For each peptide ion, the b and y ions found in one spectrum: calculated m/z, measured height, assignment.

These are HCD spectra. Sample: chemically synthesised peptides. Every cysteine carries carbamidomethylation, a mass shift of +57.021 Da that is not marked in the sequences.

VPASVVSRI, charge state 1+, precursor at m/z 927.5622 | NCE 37
197.128	22	b2
268.166	29	b3
288.203	9	y2
355.198	100	b4
375.235	10	y3
454.266	79	b5
474.303	8	y4
553.334	23	b6
640.366	6	b7
796.468	41	b8

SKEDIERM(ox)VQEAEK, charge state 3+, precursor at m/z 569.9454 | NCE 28
147.113	11	y1
216.134	26	b2
276.155	3	y2
345.177	6	b3
347.193	6	y3
460.204	6	b4
503.753	3	y8^2
568.274	6	y9^2
616.801	3	b10^2
624.816	11	y10^2
681.322	6	b11^2
682.330	26	y11^2
716.840	6	b12^2
746.851	100	y12^2
781.362	6	b13^2

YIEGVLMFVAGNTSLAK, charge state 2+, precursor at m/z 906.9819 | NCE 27
147.113	15	y1
218.150	9	y2
277.155	36	b2
331.234	6	y3
406.197	12	b3
418.266	12	y4
463.219	31	b4
519.314	7	y5
562.287	37	b5
633.357	9	y6
675.371	21	b6
690.378	51	y7
761.415	70	y8
768.908	5	y15^2
806.412	15	b7
860.484	53	y9
953.480	11	b8
1007.552	78	y10
1052.548	7	b9
1138.593	85	y11
1251.677	100	y12
1350.745	10	y13
1407.766	45	y14
1536.809	16	y15

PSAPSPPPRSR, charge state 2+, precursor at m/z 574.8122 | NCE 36
175.119	24	y1
185.092	36	b2
256.129	34	b3
262.151	15	y2
306.682	3	y5^2
353.182	5	b4
355.209	62	y6^2
398.725	10	y7^2
440.214	5	b5
447.251	100	y8^2
482.770	61	y9^2
526.286	21	y10^2
612.358	16	y5
709.410	45	y6
796.442	20	y7
887.473	3	b9
893.495	61	y8
964.532	9	y9
1051.564	16	y10

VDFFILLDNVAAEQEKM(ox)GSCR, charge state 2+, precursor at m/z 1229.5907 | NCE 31
175.119	18	y1
335.150	5	y2
362.171	100	b3
479.203	34	y4
509.239	82	b4
622.324	77	b5
626.238	30	y5
735.408	51	b6
748.335	9	y13^2
754.333	29	y6
805.849	7	y14^2
848.492	20	b7
862.391	15	y15^2
883.376	16	y7
918.933	22	y16^2
963.519	10	b8
975.475	15	y17^2
1011.435	25	y8
1077.562	14	b9
1122.543	22	y19^2
1140.477	20	y9
1176.630	27	b10
1211.514	38	y10
1282.551	78	y11
1381.620	7	y12
1495.663	27	y13
1610.690	27	y14

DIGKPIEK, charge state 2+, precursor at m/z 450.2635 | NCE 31
147.113	13	y1
229.118	11	b2
276.155	13	y2
336.208	7	y6^2
389.239	2	y3
392.750	12	y7^2
486.292	69	y4
614.387	6	y5
624.372	2	b6
671.409	100	y6
753.414	3	b7

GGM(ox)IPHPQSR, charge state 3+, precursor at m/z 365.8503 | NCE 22
115.050	15	b2
244.135	47	y4^2
262.086	28	b3
262.151	2	y2
305.144	2	b6^2
312.664	36	y5^2
361.191	100	y6^2
375.170	2	b4
390.210	4	y3
417.733	56	y7^2
487.262	58	y4
491.250	45	y8^2
519.761	6	y9^2
609.281	2	b6
624.321	5	y5
721.374	16	y6

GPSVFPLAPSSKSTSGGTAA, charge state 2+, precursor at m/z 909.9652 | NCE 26
155.081	3	b2
161.092	2	y2
242.114	10	b3
262.140	1	y3
341.182	16	b4
376.183	2	y5
463.215	3	y6
488.250	32	b5
564.262	2	y7
585.303	4	b6
651.294	2	y8
666.344	23	y15^2
698.387	12	b7
739.878	31	y16^2
769.424	43	b8
779.389	3	y9
829.923	7	b18^2
865.441	9	b19^2
866.421	3	y10
881.455	1	y19^2
953.453	2	y11
1050.506	78	y12
1121.543	19	y13
1234.627	6	y14
1331.680	100	y15
1356.716	2	b14
1443.748	2	b15
1478.749	17	y16
1664.849	1	y18

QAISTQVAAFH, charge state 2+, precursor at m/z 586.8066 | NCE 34
156.077	100	y1
200.103	42	b2
303.145	46	y2
313.187	23	b3
374.182	29	y3
387.201	1	y7^2
400.219	3	b4
445.219	36	y4
487.259	5	y9^2
501.267	1	b5
544.288	20	y5
672.346	7	y6
773.394	9	y7
860.426	20	y8
973.510	9	y9
1044.547	2	y10